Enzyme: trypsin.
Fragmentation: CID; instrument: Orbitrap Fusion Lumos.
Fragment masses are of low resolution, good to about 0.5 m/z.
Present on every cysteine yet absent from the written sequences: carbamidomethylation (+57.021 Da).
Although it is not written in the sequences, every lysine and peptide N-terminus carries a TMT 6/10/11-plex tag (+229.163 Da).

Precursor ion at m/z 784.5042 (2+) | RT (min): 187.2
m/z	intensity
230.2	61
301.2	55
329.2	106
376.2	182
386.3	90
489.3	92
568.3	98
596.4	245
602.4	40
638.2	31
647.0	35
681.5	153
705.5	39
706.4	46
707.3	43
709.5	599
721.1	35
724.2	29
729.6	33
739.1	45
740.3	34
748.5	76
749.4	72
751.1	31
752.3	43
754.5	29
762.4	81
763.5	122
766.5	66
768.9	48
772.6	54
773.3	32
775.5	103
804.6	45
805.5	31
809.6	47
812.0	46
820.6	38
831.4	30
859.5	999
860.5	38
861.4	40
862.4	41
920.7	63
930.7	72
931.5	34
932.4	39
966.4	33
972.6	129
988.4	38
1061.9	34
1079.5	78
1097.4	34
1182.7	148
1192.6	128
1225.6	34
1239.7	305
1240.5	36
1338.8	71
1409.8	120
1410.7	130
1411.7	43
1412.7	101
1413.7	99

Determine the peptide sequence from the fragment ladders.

The precursor is at m/z 784.5042, its charge is 2+, and its neutral mass is 1566.994 Da.

y ladder as read from the C-terminus, with water plus a proton (19.018) as the base:
y1 376.2: +357.2 = K(+229.16)
y2 489.3: +113.1 = L/I
y3 602.4: +113.1 = L/I
y4 762.4: +160.0 = C(+57.02)
y5 859.5: +97.1 = P
y6 972.6: +113.1 = L/I
y8 1182.7: +210.1 = a mass that would fit L/I + P
y9 1239.7: +57.0 = G
MH+ minus the last y ion: 328.3 = V with the terminal +229.16

Start at 1.007 (a proton) and follow the b series from the N-terminus:
b1 329.2: +328.2 = V with the terminal +229.16
b2 386.3: +57.1 = G
b4 596.4: +210.1 = a mass that would fit L/I + P
b5 709.5: +113.1 = L/I
b7 966.4: +256.9 = a mass that would fit A + W, or C(+57.02) + P, or E + Q, or R + T
b8 1079.5: +113.1 = L/I
b9 1192.6: +113.1 = L/I
Subtract the last b ion from the whole peptide (MH+, less water): 357.4 = K(+229.16)

Partial sequence: VG[210.1]LPCLLK. L is written for L/I.

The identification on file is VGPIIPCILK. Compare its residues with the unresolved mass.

PI accounts for the 210.1 gap (calc. 210.137).
Calculated mass 1566.994 Da; observed 1566.994 Da.

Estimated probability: 0.99
Matched peaks:
y(5)	859.5
b(5)	709.5
y(9)	1239.7
b(4)	596.4
y(1)	376.2
a(5)	681.5
y(8)	1182.7
y(6)	972.6
b(9)	1192.6
b(1)	329.2
precursor-H2O(2+)	775.5
a(4)	568.3
y(2)	489.3
b(2)	386.3
y(4)	762.4
b(8)	1079.5
a(1)	301.2
y(3)	602.4
y(5) iso1	860.5
y(9) iso1	1240.5
b(7)	966.4